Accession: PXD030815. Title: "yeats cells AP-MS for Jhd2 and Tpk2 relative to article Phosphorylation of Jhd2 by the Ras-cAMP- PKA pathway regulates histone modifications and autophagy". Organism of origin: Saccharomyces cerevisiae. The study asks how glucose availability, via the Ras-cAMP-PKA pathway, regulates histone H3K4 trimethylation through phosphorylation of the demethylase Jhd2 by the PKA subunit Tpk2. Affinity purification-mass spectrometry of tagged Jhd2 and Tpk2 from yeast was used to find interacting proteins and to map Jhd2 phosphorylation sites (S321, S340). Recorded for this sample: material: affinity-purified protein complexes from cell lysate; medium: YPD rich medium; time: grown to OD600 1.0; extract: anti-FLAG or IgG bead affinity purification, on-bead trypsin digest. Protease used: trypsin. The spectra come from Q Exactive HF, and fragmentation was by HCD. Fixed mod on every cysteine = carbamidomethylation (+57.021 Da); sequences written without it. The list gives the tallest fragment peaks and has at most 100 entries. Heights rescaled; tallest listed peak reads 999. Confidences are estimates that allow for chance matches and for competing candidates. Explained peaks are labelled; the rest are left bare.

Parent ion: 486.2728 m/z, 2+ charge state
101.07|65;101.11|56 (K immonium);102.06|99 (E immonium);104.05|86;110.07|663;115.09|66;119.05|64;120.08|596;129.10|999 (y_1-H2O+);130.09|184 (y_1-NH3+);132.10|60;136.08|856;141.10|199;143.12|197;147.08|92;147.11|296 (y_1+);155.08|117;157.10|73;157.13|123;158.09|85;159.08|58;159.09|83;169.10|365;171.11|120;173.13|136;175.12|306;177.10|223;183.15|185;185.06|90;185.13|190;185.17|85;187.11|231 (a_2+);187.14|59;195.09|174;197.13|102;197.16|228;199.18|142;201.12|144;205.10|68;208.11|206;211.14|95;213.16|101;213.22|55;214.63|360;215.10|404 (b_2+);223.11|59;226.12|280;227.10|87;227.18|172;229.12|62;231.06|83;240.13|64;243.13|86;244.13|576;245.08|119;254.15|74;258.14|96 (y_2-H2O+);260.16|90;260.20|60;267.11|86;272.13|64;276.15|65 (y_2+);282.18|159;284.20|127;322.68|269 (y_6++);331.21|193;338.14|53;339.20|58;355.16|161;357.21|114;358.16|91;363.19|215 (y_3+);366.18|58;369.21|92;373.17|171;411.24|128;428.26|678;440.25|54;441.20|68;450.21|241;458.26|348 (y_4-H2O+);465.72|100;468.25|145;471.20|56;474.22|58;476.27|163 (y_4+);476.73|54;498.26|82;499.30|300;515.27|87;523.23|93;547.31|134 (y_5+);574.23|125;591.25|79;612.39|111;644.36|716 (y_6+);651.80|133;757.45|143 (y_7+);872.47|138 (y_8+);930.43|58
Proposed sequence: VDLPALSEK, probability 0.99
Mods: none
Chemical formula: C43H74N10O15
Precursor error: -2.5 ppm
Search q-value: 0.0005